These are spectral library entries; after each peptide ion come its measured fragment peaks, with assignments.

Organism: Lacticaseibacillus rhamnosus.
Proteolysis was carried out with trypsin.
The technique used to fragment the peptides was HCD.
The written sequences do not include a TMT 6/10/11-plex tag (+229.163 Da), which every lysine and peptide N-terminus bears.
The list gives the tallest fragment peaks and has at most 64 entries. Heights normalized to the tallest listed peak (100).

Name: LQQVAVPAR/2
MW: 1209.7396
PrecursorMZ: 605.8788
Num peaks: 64
112.087 5 Imm-R-NH3
116.958 3
117.070 6
122.840 5
122.859 4
151.659 4
158.093 4 y_1-NH3
169.097 4 internal PA
175.119 45 y_1
176.160 4
190.361 5
190.394 4
191.929 3
191.944 8
228.891 9
229.129 6 y_2-NH3
230.170 51 tag ion
250.681 5
250.703 8
250.750 3
283.177 3
300.189 4
315.259 18 a_1
326.182 42 y_3-NH3
335.727 4
343.210 19 y_3
343.254 27 b_1
385.241 4
442.279 4 y_4
471.314 18 b_2
477.110 3
487.278 5
487.321 5
487.378 5
487.419 4
491.336 4
491.351 5
491.397 5
491.481 4
513.316 10 y_5
571.375 4 a_3
597.364 14 precursor-NH3²⁺
599.372 22 b_3
612.380 10 y_6
670.445 3 a_4
698.440 20 b_4
740.441 13 y_7
761.538 7
761.615 3
767.719 6
767.817 7
769.476 49 b_5
840.553 4 a_6
852.820 3
868.540 34 b_6
869.560 16
963.770 3
981.584 12
1036.629 9 b_8
1049.161 4
1052.624 40
1053.624 100
1160.791 3
1160.964 3
Match confidence: near certain

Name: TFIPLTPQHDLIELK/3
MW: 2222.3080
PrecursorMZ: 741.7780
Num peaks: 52
110.072 33 Imm-H
110.439 22
111.536 18
122.823 19
122.838 28
122.846 49
122.857 21
133.208 15
150.387 21
150.466 21
151.650 22
151.661 44
185.316 20
190.331 25
190.340 27
190.362 22
191.900 26
191.929 25
191.945 62
191.955 26
191.967 19
228.890 100
248.182 19
248.601 26
250.700 60
250.716 37
250.734 27
250.750 26
478.285 34 b_2
487.242 43
491.363 70
491.409 47
591.370 58 b_3
618.402 40 y_3
661.388 39 y_9²⁺
690.382 30 b_10²⁺
731.486 34 y_4
732.931 19
761.359 66
767.820 68
801.507 41 b_5
902.555 38 b_6
959.597 46 y_6
1049.017 25
1127.660 25 b_8
1325.483 45
1325.894 22
1353.544 31
1411.251 33
1713.114 24
2032.334 32
2176.289 23
Match confidence: near certain

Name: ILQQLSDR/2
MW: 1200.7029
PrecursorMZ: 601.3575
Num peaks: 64
112.087 7 Imm-R-NH3
122.818 16
125.724 5
150.416 6
151.628 10
151.642 7
151.704 5
158.092 10 y_1-NH3
175.119 72 y_1
176.160 7
176.708 6
188.160 8
190.368 7
191.889 5
191.903 18
213.388 5
228.885 14
230.170 100 tag ion
242.150 6
250.647 16
250.676 6
257.124 6
273.120 5 y_2-NH3
315.259 23 a_1
341.161 6
343.255 34 b_1
360.151 16 y_3-NH3
370.209 6 internal LQQ
376.276 30
415.252 6
433.297 72
443.261 9
444.261 22
447.312 9
456.338 20 b_2
477.099 7
487.346 13
491.275 22
491.358 7
504.333 31
514.319 16
528.337 6
583.378 24
584.398 18 b_3
592.352 10 precursor-H2O²⁺
592.849 14 precursor-NH3²⁺
618.321 5 y_5
641.420 9
684.464 5 a_4
712.455 26 b_4
746.380 12 y_6
754.505 11
761.461 17
761.546 9
767.600 25
825.540 16 b_5
859.464 32 y_7
972.545 6
1026.585 7
1027.596 30 b_7
1042.685 8
1043.572 39
1044.583 96
1049.134 9
Match confidence: near certain